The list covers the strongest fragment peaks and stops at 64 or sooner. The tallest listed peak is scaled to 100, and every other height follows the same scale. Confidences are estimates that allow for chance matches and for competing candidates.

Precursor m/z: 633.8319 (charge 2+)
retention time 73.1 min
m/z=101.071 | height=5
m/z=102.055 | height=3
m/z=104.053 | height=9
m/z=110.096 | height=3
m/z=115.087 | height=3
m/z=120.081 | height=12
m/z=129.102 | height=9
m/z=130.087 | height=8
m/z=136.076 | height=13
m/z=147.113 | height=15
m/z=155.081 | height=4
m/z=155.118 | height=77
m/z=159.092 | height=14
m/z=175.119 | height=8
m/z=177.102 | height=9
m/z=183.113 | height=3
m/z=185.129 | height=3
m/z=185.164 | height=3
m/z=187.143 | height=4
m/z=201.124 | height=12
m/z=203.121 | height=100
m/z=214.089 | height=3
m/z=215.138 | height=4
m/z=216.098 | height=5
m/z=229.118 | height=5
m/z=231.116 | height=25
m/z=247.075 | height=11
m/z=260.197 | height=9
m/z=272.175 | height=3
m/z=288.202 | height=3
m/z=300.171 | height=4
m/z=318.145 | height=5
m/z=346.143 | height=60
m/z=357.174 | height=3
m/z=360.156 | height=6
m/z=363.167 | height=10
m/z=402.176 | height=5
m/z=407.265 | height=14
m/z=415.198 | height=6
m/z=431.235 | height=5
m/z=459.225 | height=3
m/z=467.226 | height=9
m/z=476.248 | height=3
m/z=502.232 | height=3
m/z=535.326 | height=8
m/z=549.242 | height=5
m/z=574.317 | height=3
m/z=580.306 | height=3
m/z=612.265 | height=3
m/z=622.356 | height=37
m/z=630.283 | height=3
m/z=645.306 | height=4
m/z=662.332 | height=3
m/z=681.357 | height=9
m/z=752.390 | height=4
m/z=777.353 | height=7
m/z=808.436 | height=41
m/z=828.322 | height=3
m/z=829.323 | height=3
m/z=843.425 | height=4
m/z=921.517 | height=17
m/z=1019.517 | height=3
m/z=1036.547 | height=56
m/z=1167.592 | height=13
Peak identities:
y(1): 147.11
y(2): 260.20
y(3): 407.27
y(4): 535.33
y(5): 622.36
y(6): 808.44
y(7): 921.52
y(8): 1036.55
y(9): 1167.59
b(2): 231.12
b(3): 346.14
b(4): 459.23
b(5): 645.31
y(1)-H2O: 129.10
y(1)-NH3: 130.09
y(8)-NH3: 1019.52
a(2): 203.12
a(3): 318.15
a(4): 431.24
int. DL-CO: 201.12
int. SQ: 216.10
int. DL: 229.12
int. MD: 247.08
int. LW-CO: 272.18
int. LW: 300.17
int. MDL: 360.16
int. SQF: 363.17
int. WSQ: 402.18
int. DLW: 415.20
int. SQFI: 476.25
int. DLWS: 502.23
int. WSQF: 549.24
imm. Q: 101.07
imm. M: 104.05
imm. F: 120.08
imm. W: 159.09
Best match: VMDLWSQFIK
Est. probability: 99%
Modified residues: none; Calculated mass: 1265.6478 Da; Explained intensity: 73%; Neutral mass: 1265.649 Da

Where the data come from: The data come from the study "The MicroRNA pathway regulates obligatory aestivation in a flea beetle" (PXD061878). The origin of the sample is Psylliodes chrysocephalus. Sample conditions: material: whole body, adult females (pool of 4). The proteins had been digested by trypsin. Note that the data were acquired on Q Exactive with HCD fragmentation.